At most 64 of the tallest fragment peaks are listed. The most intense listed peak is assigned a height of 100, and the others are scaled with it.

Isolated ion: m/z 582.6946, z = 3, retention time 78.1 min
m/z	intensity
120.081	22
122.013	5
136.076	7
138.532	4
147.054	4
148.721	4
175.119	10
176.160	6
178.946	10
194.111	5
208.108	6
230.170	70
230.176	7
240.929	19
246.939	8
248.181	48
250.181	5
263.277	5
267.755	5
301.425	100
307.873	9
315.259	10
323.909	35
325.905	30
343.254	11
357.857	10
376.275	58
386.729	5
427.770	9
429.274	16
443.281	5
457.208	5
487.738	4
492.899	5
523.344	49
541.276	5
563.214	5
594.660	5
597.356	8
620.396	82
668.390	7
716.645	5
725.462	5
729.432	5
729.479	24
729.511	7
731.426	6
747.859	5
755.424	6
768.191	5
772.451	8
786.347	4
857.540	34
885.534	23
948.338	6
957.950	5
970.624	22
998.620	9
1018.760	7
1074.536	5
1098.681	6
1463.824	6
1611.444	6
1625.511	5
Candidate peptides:
1. [TMT6plex]-IRDASLLQPFK[TMT6plex] [secure]
Modifications: a TMT 6/10/11-plex tag on the N-terminus and a TMT 6/10/11-plex tag on K11 | Elemental formula: C75[13C]8H138N18[15N]2O20 | Monoisotopic mass: 1745.0605 Da | Precursor mass error: +0.8 ppm | Matched intensity: 46% | Bond coverage: 8 of 10 | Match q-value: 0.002 | Organism: Mus musculus
Annotation:
120.081	22	immonium F
122.013	5	unknown
136.076	7	unknown
138.532	4	unknown
147.054	4	unknown
148.721	4	unknown
175.119	10	unknown
176.160	6	unknown
178.946	10	unknown
194.111	5	unknown
208.108	6	unknown
230.170	70	cleaved tag
230.176	7	unknown
240.929	19	unknown
246.939	8	unknown
248.181	48	unknown
250.181	5	b2^2
263.277	5	unknown
267.755	5	unknown
301.425	100	unknown
307.873	9	unknown
315.259	10	a1
323.909	35	unknown
325.905	30	unknown
343.254	11	b1
357.857	10	unknown
376.275	58	y1
386.729	5	b5^2
427.770	9	unknown
429.274	16	unknown
443.281	5	unknown
457.208	5	unknown
487.738	4	unknown
492.899	5	unknown
523.344	49	y2
541.276	5	unknown
563.214	5	unknown
594.660	5	unknown
597.356	8	b3-NH3
620.396	82	y3
668.390	7	b4-NH3
716.645	5	unknown
725.462	5	unknown
729.432	5	unknown
729.479	24	unknown
729.511	7	unknown
731.426	6	y4-NH3
747.859	5	unknown
755.424	6	b5-NH3
768.191	5	unknown
772.451	8	b5
786.347	4	unknown
857.540	34	a6
885.534	23	b6
948.338	6	unknown
957.950	5	unknown
970.624	22	a7
998.620	9	b7
1018.760	7	unknown
1074.536	5	unknown
1098.681	6	unknown
1463.824	6	unknown
1611.444	6	unknown
1625.511	5	unknown

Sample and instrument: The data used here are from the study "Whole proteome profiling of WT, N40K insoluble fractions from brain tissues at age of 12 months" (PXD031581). Origin (species): Mus musculus. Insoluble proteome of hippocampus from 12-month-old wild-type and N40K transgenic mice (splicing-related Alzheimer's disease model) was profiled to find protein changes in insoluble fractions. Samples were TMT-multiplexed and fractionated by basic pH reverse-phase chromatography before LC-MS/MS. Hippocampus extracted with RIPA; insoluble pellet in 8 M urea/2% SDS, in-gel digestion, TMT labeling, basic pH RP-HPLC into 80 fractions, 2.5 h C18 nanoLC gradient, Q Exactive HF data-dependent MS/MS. Recorded for this sample: run type: fraction series; material: hippocampus; time: 12 months of age; extract: RIPA-insoluble fraction (8 M urea, 2% SDS); tmt mix: wild type and N40K transgenic; fraction: 29. The proteins were cleaved with trypsin. Fragmentation was carried out by HCD, with Q Exactive HF as the instrument.